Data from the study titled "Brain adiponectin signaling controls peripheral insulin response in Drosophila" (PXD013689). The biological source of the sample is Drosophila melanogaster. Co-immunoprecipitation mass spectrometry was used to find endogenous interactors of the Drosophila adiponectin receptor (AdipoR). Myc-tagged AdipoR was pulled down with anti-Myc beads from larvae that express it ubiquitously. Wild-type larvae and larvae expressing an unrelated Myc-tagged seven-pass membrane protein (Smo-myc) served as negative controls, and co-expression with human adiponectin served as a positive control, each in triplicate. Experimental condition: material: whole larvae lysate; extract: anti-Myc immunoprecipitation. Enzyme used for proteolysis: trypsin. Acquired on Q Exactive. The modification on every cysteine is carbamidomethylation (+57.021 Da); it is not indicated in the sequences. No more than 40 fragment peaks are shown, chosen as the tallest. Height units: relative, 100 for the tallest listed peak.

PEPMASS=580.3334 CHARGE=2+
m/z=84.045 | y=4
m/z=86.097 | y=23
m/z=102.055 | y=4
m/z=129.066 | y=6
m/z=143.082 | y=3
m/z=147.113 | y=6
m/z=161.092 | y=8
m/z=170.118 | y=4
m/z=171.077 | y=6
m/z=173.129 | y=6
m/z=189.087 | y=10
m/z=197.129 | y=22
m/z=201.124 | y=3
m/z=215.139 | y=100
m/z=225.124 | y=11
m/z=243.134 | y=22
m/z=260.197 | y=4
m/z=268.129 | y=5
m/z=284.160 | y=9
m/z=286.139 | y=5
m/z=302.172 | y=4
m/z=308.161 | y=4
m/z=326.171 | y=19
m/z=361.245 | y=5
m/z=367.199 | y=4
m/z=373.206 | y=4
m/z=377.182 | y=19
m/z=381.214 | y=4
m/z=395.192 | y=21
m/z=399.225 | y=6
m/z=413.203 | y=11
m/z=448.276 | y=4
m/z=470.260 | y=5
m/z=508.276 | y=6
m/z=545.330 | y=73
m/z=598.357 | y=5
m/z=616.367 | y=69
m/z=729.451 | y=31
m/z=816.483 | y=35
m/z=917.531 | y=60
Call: EITSLAPSTIK (firm, 99%)
Mods: none
Molecular formula: C51H90N12O18
Monoisotopic mass: 1158.6496 Da
Error: +2.3 ppm
Share of listed intensity explained: 85%
Observed mass: 1158.652 Da
Peak identities: 147.11 = y1; 260.20 = y2; 361.25 = y3; 448.28 = y4; 545.33 = y5; 616.37 = y6; 729.45 = y7; 816.48 = y8; 917.53 = y9; 243.13 = b2; 598.36 = y6-18; 225.12 = b2-18; 326.17 = b3-18; 413.20 = b4-18; 102.06 = a1; 215.14 = a2; 161.09 = int. TS-28; 171.08 = int. TS-18; 173.13 = int. SL-28; 189.09 = int. TS; 201.12 = int. SL; 268.13 = int. PST-18; 284.16 = int. ITS-18; 286.14 = int. PST; 302.17 = int. ITS; 373.21 = int. TSLA; 399.23 = int. PSTI; 84.05 = immonium E-18; 86.10 = immonium L/I